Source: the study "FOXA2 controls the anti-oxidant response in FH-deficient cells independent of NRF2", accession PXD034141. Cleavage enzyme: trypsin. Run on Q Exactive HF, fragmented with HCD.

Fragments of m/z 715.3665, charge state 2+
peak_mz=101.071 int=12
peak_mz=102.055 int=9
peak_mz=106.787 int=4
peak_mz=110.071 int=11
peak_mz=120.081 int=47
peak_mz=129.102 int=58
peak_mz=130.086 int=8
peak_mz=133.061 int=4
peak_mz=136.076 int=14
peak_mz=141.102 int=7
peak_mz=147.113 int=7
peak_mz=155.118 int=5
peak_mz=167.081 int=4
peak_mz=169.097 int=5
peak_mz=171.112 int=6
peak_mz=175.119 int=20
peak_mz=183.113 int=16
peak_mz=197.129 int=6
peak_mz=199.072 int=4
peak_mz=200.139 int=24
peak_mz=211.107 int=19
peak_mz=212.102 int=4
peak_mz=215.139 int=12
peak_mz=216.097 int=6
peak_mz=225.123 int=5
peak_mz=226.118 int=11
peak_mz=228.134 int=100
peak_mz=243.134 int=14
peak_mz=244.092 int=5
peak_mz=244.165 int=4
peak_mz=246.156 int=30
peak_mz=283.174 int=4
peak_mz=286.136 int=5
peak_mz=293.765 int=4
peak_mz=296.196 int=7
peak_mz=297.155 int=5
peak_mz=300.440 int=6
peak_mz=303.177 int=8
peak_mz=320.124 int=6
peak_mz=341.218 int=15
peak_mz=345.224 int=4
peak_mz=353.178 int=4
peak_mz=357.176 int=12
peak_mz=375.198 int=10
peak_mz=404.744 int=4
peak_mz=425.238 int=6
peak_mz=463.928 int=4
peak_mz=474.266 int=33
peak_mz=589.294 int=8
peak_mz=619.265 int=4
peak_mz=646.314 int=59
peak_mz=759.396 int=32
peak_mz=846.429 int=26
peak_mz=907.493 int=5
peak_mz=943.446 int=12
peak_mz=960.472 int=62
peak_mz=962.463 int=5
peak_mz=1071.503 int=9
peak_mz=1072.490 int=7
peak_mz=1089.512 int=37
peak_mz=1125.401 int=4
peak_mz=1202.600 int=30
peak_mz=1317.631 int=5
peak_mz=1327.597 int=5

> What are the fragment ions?
* 102.055 = immonium E
* 171.112 = LG internal
* 175.119 = y1
* 200.139 = a2
* 211.107 = b2-17
* 215.139 = LE-28 internal
* 216.097 = EN-28 internal
* 225.123 = LE-18 internal
* 228.134 = b2
* 243.134 = LE internal
* 244.092 = EN internal
* 246.156 = y2
* 341.218 = b3
* 357.176 = NLE internal
* 375.198 = y3
* 474.266 = y4
* 589.294 = y5
* 646.314 = y6
* 759.396 = y7
* 846.429 = y8
* 943.446 = y9-17
* 960.472 = y9
* 1071.503 = y10-18
* 1072.490 = y10-17
* 1089.512 = y10
* 1202.600 = y11

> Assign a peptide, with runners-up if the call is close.
INLENSLGDVEAR [99%]

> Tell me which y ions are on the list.
y1, y2, y3, y4, y5, y6, y7, y8, y9, y10 and y11.

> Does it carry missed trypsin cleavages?
Missed cleavages: none.

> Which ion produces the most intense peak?
It is b2 at m/z 228.134: the first 2 residues (IN), charge 1+.